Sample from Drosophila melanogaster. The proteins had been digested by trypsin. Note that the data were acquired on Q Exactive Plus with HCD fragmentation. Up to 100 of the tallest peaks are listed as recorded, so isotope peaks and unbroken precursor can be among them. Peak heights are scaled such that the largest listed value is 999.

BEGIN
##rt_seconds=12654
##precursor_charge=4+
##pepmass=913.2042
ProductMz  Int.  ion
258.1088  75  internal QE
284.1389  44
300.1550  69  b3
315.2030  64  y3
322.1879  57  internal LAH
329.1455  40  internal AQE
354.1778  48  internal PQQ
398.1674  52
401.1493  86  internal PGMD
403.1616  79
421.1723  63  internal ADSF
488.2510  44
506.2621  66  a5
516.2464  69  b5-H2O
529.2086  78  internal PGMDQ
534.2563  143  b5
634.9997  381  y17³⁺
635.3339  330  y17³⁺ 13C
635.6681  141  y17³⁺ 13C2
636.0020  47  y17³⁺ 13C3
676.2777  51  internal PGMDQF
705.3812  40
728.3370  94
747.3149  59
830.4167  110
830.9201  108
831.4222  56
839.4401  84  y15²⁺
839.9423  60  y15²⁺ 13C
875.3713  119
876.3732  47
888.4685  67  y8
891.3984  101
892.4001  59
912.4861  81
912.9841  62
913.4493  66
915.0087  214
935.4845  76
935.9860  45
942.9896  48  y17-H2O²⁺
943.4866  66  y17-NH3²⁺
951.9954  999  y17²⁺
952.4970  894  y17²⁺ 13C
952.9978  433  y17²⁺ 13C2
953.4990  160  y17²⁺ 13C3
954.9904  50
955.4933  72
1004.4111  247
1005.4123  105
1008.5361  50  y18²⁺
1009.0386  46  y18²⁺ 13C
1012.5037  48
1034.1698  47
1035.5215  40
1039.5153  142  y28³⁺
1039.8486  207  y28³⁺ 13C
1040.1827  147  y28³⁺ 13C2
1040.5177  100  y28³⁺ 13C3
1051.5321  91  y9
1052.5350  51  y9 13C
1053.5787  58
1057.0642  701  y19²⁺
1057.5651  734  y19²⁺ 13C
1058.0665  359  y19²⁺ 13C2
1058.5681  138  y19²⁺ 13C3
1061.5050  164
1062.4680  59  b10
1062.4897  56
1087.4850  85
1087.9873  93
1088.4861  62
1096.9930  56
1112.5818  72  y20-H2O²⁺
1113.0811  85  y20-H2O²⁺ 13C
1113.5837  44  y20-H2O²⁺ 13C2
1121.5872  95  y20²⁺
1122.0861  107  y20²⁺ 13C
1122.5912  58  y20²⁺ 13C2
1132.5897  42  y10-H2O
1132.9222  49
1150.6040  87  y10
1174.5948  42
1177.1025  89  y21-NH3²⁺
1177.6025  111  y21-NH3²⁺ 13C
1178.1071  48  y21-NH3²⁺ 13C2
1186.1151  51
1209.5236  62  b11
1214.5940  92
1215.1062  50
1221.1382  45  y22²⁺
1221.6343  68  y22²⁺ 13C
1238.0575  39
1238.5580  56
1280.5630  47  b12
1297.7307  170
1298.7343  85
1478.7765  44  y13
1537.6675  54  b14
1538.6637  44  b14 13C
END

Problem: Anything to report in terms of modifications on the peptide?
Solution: None to report.

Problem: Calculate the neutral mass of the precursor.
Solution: 3648.788 Da, where the mass equals 4 times (m/z − 1.00728).

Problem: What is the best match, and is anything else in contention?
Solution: IADSFPGMDQFAQEPIPQQATQVVYHDLAHAPK (90%)

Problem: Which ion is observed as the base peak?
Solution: The signal at m/z 951.9954 corresponds to y17²⁺, namely the last 17 residues (PQQATQVVYHDLAHAPK), charge 2+.

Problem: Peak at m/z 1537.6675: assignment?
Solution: At m/z 1537.6675 the ion is b14, which denotes the first 14 residues (IADSFPGMDQFAQE), charge 1+.